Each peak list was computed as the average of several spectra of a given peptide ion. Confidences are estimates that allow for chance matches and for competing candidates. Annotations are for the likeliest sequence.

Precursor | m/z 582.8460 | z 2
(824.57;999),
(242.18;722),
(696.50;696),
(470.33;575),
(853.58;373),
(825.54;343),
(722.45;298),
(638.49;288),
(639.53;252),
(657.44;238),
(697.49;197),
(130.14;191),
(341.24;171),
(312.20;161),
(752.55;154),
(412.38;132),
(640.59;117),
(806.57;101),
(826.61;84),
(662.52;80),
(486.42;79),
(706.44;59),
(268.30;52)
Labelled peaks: 824.57: y7, 242.18: b3, 696.50: y6, 470.33: y4, 853.58: b9, 825.54: y7 iso1, 697.49: y6 iso1, 341.24: b4, 312.20: y2, 806.57: y7-H2O
Putative peptide: VAAVQLLSAHR (confident, 99%)
PTMs: none
Chemical formula: C51H89N17O14
Calculated mass: 1163.6775 Da
Explained intensity: 68%
Backbone bonds with an ion: 5 of 10

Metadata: The sample under study is from Zea mays. The fragmentation method was HCD. Fragment m/z values are accurate only to about 0.5.